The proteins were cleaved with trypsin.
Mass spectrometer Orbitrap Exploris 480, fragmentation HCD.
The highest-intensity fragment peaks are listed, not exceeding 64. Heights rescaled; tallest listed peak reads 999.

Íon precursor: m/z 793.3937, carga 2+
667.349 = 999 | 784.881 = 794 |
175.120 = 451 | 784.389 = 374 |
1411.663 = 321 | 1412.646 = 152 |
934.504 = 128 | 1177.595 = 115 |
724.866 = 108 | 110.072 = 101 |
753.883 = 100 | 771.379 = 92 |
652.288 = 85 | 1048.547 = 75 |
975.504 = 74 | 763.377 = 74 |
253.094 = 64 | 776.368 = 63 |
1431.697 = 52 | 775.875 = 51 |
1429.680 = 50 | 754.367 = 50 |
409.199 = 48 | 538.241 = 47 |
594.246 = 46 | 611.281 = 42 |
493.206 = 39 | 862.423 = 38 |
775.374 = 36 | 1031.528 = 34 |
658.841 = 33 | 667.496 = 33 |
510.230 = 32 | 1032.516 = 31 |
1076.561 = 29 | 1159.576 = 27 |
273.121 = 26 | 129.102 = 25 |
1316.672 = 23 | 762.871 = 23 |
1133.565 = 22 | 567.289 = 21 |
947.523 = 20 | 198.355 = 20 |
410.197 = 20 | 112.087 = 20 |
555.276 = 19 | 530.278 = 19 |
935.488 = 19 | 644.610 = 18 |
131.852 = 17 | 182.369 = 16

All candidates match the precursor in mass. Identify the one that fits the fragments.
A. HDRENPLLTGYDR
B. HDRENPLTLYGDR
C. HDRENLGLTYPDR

HDRENPLLTGYDR (A).

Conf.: confident, 99%
Peaks accounted for:
m/z 175.120: y1
m/z 510.230: y4
m/z 611.281: y5
m/z 934.504: y8
m/z 1048.547: y9
m/z 1177.595: y10
m/z 667.349: y11 2+
m/z 724.866: y12 2+
m/z 253.094: b2
m/z 409.199: b3
m/z 538.241: b4
m/z 652.288: b5
m/z 862.423: b7
m/z 975.504: b8
m/z 1076.561: b9
m/z 1133.565: b10
m/z 567.289: b10 2+
m/z 1411.663: b12
m/z 273.121: y2-NH3
m/z 493.206: y4-NH3
m/z 594.246: y5-NH3
m/z 1031.528: y9-NH3
m/z 1159.576: y10-H2O
m/z 1316.672: y11-NH3
m/z 658.841: y11-NH3 2+
m/z 1431.697: y12-NH3
m/z 784.389: precursor-H2O 2+
m/z 784.881: precursor-NH3 2+
m/z 110.072: imm H
m/z 112.087: imm R-NH3